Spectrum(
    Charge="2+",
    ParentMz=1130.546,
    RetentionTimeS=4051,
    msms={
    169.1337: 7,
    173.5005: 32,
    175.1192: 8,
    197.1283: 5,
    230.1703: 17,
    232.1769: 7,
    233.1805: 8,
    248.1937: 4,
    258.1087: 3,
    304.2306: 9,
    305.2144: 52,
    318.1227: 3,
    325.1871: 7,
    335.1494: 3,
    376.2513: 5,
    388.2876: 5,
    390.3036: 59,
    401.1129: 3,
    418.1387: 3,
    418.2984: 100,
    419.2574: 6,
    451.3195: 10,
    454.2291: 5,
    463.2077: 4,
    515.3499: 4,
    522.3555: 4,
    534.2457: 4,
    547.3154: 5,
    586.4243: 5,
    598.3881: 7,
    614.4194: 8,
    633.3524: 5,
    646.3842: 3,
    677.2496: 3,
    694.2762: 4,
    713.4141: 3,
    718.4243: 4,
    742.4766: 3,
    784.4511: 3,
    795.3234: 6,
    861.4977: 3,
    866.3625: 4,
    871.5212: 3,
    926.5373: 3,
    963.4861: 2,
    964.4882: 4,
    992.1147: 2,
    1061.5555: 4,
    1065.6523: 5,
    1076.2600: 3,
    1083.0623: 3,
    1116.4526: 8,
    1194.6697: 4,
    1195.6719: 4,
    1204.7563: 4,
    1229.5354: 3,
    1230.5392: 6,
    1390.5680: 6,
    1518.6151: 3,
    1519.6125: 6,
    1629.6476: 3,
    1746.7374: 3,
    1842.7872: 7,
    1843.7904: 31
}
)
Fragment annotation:
175.1192 y_1
335.1494 y_2
463.2077 y_3
534.2457 y_4
694.2762 y_5
795.3234 y_6
866.3625 y_7
1116.4526 y_9
1229.5354 y_10
1518.6151 y_12
1842.7872 y_15
418.2984 b_1
515.3499 b_2
614.4194 b_3
742.4766 b_4
871.5212 b_5
318.1227 y_2-NH3
677.2496 y_5-NH3
1629.6476 y_13-NH3
390.3036 a_1
586.4243 a_3
169.1337 internal PV-CO
197.1283 internal PV
258.1087 internal QE
325.1871 internal PVQ
418.1387 internal QEC[Carbamidomethyl]
454.2291 internal PVQE
305.2144 intact tag
Interpretation: [TMTpro]-LPVQEC[Carbamidomethyl]LSYATC[Carbamidomethyl]AQC[Carbamidomethyl]R
Match probability: 99%
Lower-ranked matches: none close
PTMs: a TMTpro tag on the N-terminus, carbamidomethylation on C6, carbamidomethylation on C12 and carbamidomethylation on C15
Intensity explained: 58%
Source protein: Plexin-B2 (Plxnb2, A6K7K6)
Position in protein: 466-481
Order not shown by the fragments: S8-Y9

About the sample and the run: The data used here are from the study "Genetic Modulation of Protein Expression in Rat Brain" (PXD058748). The biological source of the sample is Rattus norvegicus. Sample details: material: whole brain. Protease used: trypsin. For these measurements the instrument was Orbitrap Fusion and fragmentation was done by HCD.